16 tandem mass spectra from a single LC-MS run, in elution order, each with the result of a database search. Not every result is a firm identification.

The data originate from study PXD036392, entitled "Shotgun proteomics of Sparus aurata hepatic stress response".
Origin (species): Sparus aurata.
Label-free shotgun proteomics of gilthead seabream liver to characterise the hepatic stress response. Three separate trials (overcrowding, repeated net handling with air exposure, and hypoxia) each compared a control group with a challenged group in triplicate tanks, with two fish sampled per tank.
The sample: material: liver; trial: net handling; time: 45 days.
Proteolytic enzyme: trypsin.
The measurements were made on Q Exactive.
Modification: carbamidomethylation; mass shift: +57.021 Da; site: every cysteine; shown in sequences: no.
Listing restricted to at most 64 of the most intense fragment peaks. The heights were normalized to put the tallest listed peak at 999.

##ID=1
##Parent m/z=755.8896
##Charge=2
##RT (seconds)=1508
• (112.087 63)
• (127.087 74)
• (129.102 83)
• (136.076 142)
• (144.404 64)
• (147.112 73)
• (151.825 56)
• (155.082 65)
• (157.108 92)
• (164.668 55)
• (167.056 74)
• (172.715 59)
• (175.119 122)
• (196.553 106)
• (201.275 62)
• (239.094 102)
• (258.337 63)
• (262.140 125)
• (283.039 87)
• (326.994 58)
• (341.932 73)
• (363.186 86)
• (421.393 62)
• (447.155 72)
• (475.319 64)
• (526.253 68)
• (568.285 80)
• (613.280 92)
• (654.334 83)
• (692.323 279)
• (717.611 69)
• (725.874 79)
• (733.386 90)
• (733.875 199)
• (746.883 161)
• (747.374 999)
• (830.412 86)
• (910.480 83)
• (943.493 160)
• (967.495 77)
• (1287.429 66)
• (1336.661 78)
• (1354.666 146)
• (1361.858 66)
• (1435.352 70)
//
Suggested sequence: RGPAGELGATGPTGNR
Probability correct: 90%
PTMs: none
Explained intensity: 43%
Precursor neutral mass: 1509.765 Da
Matched peaks: 175.119 -> y1; 830.412 -> y9; 943.493 -> y10; 1354.666 -> y15; 568.285 -> b6; 910.480 -> b10; 967.495 -> b11; 1336.661 -> b15; 157.108 -> y1-H2O; 746.883 -> prec-H2O++; 747.374 -> prec-NH3++; 112.087 -> imm. R-NH3

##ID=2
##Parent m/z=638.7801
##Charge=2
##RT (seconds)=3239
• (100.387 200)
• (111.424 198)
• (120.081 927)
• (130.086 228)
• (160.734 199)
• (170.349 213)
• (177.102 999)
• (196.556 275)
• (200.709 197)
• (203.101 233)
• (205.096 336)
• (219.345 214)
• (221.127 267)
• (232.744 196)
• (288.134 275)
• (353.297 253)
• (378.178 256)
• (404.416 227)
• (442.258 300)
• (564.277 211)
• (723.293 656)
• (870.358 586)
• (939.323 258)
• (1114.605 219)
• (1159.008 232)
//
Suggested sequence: GFTTFDETCAK
Probability correct: 90%
PTMs: only the fixed ones
Explained intensity: 55%
Precursor neutral mass: 1275.546 Da
Matched peaks: 378.178 -> y3; 723.293 -> y6; 870.358 -> y7; 205.096 -> b2; 130.086 -> y1-NH3; 288.134 -> b3-H2O; 177.102 -> a2; 203.101 -> internal TT; 120.081 -> imm. F

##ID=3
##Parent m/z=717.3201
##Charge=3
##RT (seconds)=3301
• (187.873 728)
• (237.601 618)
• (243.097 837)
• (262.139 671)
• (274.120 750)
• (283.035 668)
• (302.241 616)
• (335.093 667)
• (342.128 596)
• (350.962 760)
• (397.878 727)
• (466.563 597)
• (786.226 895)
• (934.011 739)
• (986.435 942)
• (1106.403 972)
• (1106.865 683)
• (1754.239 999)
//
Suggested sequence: LCQCPTQYIGHQCELDK
Probability correct: 60%
Precursor neutral mass: 2148.938 Da
Matched peaks: 262.139 -> y2; 986.435 -> y8; 274.120 -> b2

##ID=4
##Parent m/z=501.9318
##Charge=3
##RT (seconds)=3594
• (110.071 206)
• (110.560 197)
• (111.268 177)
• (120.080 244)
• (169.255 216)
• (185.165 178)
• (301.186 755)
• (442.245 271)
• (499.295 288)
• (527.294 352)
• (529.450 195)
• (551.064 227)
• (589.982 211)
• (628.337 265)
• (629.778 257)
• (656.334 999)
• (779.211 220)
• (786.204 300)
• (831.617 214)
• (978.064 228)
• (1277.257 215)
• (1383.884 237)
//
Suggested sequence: RLQEEIDATFPGK
Probability correct: 90%
PTMs: none
Explained intensity: 45%
Precursor neutral mass: 1502.774 Da
Matched peaks: 301.186 -> y3; 527.294 -> b4; 656.334 -> b5; 499.295 -> a4; 628.337 -> a5; 120.080 -> imm. F

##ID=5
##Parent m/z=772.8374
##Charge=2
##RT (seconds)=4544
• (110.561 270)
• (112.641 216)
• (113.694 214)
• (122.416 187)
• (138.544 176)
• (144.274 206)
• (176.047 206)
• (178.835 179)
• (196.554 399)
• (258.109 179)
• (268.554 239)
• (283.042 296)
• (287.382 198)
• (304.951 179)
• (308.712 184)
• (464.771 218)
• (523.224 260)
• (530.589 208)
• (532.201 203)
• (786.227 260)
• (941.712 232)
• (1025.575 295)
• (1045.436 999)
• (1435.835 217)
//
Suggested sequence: EAGLEPDTFYCSR
Probability correct: 60%
Precursor neutral mass: 1543.660 Da
Matched peaks: 1045.436 -> y8; 523.224 -> y8++; 258.109 -> b3

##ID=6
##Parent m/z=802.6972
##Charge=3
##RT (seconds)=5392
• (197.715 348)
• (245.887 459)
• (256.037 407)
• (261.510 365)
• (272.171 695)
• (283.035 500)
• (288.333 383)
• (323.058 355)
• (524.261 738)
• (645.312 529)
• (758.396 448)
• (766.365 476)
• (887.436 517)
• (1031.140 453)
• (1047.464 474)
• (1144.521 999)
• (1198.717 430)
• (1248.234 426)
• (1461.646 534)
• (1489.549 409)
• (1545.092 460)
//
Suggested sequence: HTWVPYYGGSNPCELNCVPR
Probability correct: 90%
PTMs: only the fixed ones
Explained intensity: 47%
Precursor neutral mass: 2405.070 Da
Matched peaks: 272.171 -> y2; 645.312 -> y5; 758.396 -> y6; 887.436 -> y7; 1047.464 -> y8; 1144.521 -> y9; 524.261 -> b4; 766.365 -> b6-H2O

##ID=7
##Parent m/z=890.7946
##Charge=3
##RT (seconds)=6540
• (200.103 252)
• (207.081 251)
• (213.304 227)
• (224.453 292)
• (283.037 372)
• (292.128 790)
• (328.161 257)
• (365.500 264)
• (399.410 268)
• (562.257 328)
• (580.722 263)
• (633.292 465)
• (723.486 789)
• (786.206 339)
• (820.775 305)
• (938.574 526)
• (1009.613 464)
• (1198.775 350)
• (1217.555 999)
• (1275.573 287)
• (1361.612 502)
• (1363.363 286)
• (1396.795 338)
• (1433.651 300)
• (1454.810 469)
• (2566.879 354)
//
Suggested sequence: RLLNLLSQAQTASGPMVEQASQDGR
Probability correct: 90%
PTMs: none
Explained intensity: 48%
Precursor neutral mass: 2669.362 Da
Matched peaks: 562.257 -> y5; 633.292 -> y6; 1217.555 -> y11; 1361.612 -> y13; 723.486 -> b6; 938.574 -> b8; 1009.613 -> b9; 1396.795 -> b13; 200.103 -> internal QA; 328.161 -> internal QAQ

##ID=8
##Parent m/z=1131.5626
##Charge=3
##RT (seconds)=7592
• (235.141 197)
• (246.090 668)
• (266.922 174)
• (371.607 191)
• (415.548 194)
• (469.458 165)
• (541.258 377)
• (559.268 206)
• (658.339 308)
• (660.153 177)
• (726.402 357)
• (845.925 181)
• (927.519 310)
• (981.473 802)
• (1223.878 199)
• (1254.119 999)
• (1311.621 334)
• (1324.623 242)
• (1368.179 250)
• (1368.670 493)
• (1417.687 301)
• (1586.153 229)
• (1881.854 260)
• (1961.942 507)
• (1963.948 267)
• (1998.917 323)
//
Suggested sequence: ASASELVIDPQALVHDSQTSSQSDLSPGHLFR
Probability correct: 60%
Precursor neutral mass: 3391.666 Da
Matched peaks: 726.402 -> y6; 1998.917 -> y18; 1254.119 -> y23++; 1311.621 -> y24++; 1368.179 -> y25++; 1417.687 -> y26++; 559.268 -> b6; 658.339 -> b7; 541.258 -> b6-H2O; 1368.670 -> y25++ iso1

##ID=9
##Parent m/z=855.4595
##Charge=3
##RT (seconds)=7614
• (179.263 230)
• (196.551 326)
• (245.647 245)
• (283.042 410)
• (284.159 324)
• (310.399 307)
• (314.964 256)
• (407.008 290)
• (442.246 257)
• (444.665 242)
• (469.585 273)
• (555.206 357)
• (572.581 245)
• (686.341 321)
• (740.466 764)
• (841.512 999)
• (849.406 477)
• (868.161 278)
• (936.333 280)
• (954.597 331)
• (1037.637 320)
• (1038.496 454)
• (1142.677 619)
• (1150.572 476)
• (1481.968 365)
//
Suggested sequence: RSAEELYTSLGNTSTITPLLLER
Probability correct: 90%
PTMs: none
Explained intensity: 46%
Precursor neutral mass: 2563.357 Da
Matched peaks: 740.466 -> y6; 841.512 -> y7; 954.597 -> y8; 1142.677 -> y10; 686.341 -> b6; 849.406 -> b7; 1150.572 -> b10; 1037.637 -> y9-H2O

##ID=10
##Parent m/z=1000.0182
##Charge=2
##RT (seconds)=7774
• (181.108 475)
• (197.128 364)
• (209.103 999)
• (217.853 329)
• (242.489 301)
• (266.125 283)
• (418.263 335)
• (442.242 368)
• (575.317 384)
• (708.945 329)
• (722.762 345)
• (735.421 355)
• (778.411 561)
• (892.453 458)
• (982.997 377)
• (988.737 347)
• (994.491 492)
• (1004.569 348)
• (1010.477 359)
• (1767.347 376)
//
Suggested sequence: AHGTGELTNLLNSICTAVK
Probability correct: 90%
PTMs: only the fixed ones
Explained intensity: 44%
Precursor neutral mass: 1998.022 Da
Matched peaks: 418.263 -> y4; 778.411 -> y7; 892.453 -> y8; 209.103 -> b2; 266.125 -> b3; 994.491 -> b10; 181.108 -> a2

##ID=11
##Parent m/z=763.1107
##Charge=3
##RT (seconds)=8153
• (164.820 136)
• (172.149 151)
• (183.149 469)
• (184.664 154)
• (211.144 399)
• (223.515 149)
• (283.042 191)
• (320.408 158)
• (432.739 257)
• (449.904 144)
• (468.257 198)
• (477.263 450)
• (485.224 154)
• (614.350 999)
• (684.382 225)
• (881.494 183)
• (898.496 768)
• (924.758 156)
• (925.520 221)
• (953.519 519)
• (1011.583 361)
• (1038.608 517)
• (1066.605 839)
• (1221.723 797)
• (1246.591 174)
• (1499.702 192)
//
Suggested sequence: YRLPPGPTALPLIGNLPQLEK
Probability correct: 90%
PTMs: none
Explained intensity: 78%
Precursor neutral mass: 2286.310 Da
Matched peaks: 614.350 -> y5; 898.496 -> y8; 1011.583 -> y9; 1221.723 -> y11; 684.382 -> b6; 953.519 -> b9; 477.263 -> b9++; 1066.605 -> b10; 432.739 -> b8-H2O++; 468.257 -> b9-H2O++; 925.520 -> a9; 1038.608 -> a10; 183.149 -> internal LP-CO; 211.144 -> internal LP

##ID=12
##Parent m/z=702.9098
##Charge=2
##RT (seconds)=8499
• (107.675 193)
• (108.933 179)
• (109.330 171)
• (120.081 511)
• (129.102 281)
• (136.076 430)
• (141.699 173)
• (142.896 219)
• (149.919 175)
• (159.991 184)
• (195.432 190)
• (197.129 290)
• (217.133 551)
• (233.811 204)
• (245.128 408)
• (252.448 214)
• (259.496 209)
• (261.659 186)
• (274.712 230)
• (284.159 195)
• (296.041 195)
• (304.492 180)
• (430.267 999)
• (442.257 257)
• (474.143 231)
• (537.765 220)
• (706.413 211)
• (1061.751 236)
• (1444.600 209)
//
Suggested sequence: VPFLEIYIPSVK
Probability correct: 90%
PTMs: none
Explained intensity: 37%
Precursor neutral mass: 1403.805 Da
Matched peaks: 430.267 -> y4; 706.413 -> y6; 197.129 -> b2; 129.102 -> y1-H2O; 284.159 -> internal PSV; 120.081 -> imm. F; 136.076 -> imm. Y

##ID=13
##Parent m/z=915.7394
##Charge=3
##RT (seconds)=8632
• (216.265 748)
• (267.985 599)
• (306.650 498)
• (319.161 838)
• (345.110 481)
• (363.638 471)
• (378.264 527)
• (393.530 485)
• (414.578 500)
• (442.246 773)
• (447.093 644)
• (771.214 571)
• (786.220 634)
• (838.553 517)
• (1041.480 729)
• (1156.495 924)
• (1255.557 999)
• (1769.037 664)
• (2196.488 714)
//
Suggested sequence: WSPSTLEEVSDQMVDQCFSSLGDK
Probability correct: 60%
Precursor neutral mass: 2744.196 Da
Matched peaks: 319.161 -> y3; 1041.480 -> y9; 1156.495 -> y10; 1255.557 -> y11

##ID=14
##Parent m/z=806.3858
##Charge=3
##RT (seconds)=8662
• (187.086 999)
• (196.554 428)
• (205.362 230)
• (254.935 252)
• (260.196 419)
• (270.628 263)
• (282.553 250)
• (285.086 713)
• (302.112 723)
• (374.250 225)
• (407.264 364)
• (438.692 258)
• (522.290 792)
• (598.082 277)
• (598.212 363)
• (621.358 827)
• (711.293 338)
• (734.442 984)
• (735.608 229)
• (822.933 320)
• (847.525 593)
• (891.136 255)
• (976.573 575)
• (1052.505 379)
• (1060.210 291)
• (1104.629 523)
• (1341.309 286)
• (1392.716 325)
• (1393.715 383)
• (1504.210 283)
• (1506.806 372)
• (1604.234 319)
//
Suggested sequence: GAWDSEEHLCQGAEILVDFIK
Probability correct: 90%
PTMs: only the fixed ones
Explained intensity: 42%
Precursor neutral mass: 2416.136 Da
Matched peaks: 260.196 -> y2; 407.264 -> y3; 522.290 -> y4; 621.358 -> y5; 734.442 -> y6; 847.525 -> y7; 976.573 -> y8; 1104.629 -> y10; 1392.716 -> y12; 1393.715 -> y12 iso1

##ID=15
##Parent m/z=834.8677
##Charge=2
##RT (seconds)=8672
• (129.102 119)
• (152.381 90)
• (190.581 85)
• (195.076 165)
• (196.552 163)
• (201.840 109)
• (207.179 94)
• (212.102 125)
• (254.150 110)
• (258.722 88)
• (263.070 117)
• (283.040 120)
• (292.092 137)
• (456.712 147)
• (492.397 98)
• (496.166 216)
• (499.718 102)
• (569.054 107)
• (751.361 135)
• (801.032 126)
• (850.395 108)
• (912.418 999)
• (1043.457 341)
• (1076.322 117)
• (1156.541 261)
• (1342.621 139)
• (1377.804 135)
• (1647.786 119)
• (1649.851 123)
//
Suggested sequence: NPDGELMPWCFFR
Probability correct: 90%
PTMs: only the fixed ones
Explained intensity: 47%
Precursor neutral mass: 1667.721 Da
Matched peaks: 912.418 -> y6; 456.712 -> y6++; 1043.457 -> y7; 1156.541 -> y8; 212.102 -> b2; 195.076 -> b2-NH3; 496.166 -> b5-NH3

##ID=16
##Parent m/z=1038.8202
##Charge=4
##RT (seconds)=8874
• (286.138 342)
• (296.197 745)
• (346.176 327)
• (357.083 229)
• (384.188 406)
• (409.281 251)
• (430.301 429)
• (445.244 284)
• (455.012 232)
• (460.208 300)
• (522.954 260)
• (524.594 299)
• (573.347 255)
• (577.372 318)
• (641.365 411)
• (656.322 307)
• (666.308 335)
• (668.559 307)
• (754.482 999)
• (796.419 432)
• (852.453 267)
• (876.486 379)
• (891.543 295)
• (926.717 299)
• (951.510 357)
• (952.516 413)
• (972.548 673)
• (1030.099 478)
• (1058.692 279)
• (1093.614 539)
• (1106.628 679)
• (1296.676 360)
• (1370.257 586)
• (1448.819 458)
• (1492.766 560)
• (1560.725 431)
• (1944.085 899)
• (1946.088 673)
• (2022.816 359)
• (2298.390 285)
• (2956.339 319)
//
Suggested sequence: VADSSPVPVVLYSVPANTGLELPLDAVTQLSQHPNILGLK
Probability correct: 90%
PTMs: none
Explained intensity: 55%
Precursor neutral mass: 4151.252 Da
Matched peaks: 430.301 -> y4; 754.482 -> y7; 891.543 -> y8; 1106.628 -> y10; 1448.819 -> y13; 1944.085 -> y18; 972.548 -> y18++; 1093.614 -> y20++; 1370.257 -> y26++; 286.138 -> b3; 460.208 -> b5; 656.322 -> b7; 852.453 -> b9; 951.510 -> b10; 1296.676 -> b13-H2O; 296.197 -> internal VPV; 384.188 -> internal PANT; 409.281 -> internal PVVL; 952.516 -> b10 iso1